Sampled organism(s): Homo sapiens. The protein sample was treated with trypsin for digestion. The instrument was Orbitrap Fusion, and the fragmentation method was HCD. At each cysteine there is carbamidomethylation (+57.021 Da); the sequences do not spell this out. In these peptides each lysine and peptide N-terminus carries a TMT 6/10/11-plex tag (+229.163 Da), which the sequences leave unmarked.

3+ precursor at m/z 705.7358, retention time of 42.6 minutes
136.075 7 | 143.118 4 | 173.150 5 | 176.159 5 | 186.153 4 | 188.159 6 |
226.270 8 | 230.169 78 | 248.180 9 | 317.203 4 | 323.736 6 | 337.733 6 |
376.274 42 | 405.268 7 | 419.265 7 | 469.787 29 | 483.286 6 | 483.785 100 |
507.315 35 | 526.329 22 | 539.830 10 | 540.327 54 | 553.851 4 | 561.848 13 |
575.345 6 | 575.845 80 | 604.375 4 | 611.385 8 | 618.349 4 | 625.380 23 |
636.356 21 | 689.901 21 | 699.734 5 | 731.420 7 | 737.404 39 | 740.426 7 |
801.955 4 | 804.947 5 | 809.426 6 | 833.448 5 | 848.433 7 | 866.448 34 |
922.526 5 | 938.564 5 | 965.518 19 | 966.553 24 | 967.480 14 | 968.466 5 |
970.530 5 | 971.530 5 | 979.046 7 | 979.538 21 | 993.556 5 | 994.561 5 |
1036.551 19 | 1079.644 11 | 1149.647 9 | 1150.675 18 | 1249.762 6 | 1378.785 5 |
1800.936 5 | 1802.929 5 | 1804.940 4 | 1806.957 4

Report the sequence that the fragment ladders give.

For precursor m/z 705.7358 and charge 3+: neutral mass 2114.186 Da.

y ladder, starting at 19.018 for water plus a proton, read from the C-terminus:
y1 376.274: +357.256 = K(+229.16)
y2 507.315: +131.041 = M
y3 636.356: +129.041 = E
y4 737.404: +101.048 = T
y5 866.448: +129.044 = E
y6 965.518: +99.070 = V
y7 1036.551: +71.033 = A
y8 1149.647: +113.096 = L/I
From the end of the y ladder to the whole peptide (MH+): 965.55 = a stretch of undetermined residues

Starting from a proton (1.007), the b series reads from the N-terminus:
b1 317.203: +316.196 = S with the terminal +229.16
b 1079.644: +762.441 = a stretch of undetermined residues
b 1150.675: +71.031 = A
b 1249.762: +99.087 = V
b 1378.785: +129.023 = E

Joining the ladders at b 317.203 and y 1149.647: 649.35 = a stretch of undetermined residues

The steps fix S(649.35 Da)LAVETEMK, where a mass stands for residues that they leave open. L = Leu or Ile.

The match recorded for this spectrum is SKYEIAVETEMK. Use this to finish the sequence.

Gap 649.35 -> K[TMT6plex]YE (649.364)
Calculated mass 2114.190 Da; observed 2114.186 Da.

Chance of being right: 0.99
Labelled peaks: {"136.075": "immonium Y", "230.169": "cleaved tag", "317.203": "b1", "337.733": "b2^2", "376.274": "y1", "419.265": "b3^2", "483.785": "b4^2", "507.315": "y2", "540.327": "b5^2", "575.845": "b6^2", "618.349": "y3-18", "625.380": "b7^2", "636.356": "y3", "689.901": "b8^2", "699.734": "precursor-18^3", "731.420": "b9-18^2", "737.404": "y4", "740.426": "b9^2", "804.947": "b10^2", "848.433": "y5-18", "866.448": "y5", "965.518": "y6", "1036.551": "y7", "1079.644": "b5", "1149.647": "y8", "1150.675": "b6", "1249.762": "b7", "1378.785": "b8"}